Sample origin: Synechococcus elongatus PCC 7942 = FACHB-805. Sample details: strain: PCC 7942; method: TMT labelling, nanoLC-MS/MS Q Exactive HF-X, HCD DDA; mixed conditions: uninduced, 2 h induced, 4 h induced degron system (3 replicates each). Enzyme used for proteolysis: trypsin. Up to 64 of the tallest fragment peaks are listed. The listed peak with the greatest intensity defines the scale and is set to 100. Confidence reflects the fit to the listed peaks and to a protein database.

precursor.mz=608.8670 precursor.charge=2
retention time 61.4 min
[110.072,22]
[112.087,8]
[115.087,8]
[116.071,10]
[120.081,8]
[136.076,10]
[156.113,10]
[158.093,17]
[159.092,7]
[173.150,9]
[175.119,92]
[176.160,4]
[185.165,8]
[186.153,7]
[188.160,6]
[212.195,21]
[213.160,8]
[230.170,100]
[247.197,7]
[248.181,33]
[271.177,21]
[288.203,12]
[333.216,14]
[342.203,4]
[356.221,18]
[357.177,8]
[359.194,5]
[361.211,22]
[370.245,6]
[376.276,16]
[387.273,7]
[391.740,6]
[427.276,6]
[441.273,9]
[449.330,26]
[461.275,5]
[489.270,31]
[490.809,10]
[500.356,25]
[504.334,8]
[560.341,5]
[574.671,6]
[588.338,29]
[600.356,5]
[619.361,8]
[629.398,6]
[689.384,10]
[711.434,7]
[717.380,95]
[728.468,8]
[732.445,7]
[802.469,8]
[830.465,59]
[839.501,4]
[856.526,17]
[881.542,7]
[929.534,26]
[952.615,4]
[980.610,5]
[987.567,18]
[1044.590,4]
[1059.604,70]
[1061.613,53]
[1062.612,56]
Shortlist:
* (+229.16)-MQVEIVLR, probability 99%
Modifications: a TMT 6/10/11-plex tag on the N-terminus | Molecular formula: C51[13C]4H98N13[15N]O14S | Calculated monoisotopic mass: 1215.7212 Da | Error: -1.5 ppm | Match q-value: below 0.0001 | Neutral mass: 1215.719 Da | Residues the ladder does not order: none
Fragment matches:
[110.072,22] [?]
[112.087,8] [imm(R-NH3)]
[115.087,8] [?]
[116.071,10] [?]
[120.081,8] [?]
[136.076,10] [?]
[156.113,10] [?]
[158.093,17] [y1-NH3]
[159.092,7] [?]
[173.150,9] [?]
[175.119,92] [y1]
[176.160,4] [?]
[185.165,8] [int IV-CO]
[186.153,7] [?]
[188.160,6] [?]
[212.195,21] [?]
[213.160,8] [int IV]
[230.170,100] [intact tag]
[247.197,7] [?]
[248.181,33] [?]
[271.177,21] [y2-NH3]
[288.203,12] [y2]
[333.216,14] [a1]
[342.203,4] [int VEI]
[356.221,18] [y6-NH3 2+]
[357.177,8] [int QVE]
[359.194,5] [?]
[361.211,22] [b1]
[370.245,6] [y3-NH3]
[376.276,16] [?]
[387.273,7] [y3]
[391.740,6] [?]
[427.276,6] [?]
[441.273,9] [int VEIV]
[449.330,26] [?]
[461.275,5] [a2]
[489.270,31] [b2]
[490.809,10] [?]
[500.356,25] [y4]
[504.334,8] [?]
[560.341,5] [a3]
[574.671,6] [?]
[588.338,29] [b3]
[600.356,5] [precursor-NH3 2+]
[619.361,8] [?]
[629.398,6] [y5]
[689.384,10] [a4]
[711.434,7] [y6-NH3]
[717.380,95] [b4]
[728.468,8] [y6]
[732.445,7] [?]
[802.469,8] [a5]
[830.465,59] [b5]
[839.501,4] [y7-NH3]
[856.526,17] [y7]
[881.542,7] [?]
[929.534,26] [b6]
[952.615,4] [?]
[980.610,5] [?]
[987.567,18] [?]
[1044.590,4] [?]
[1059.604,70] [?]
[1061.613,53] [?]
[1062.612,56] [?]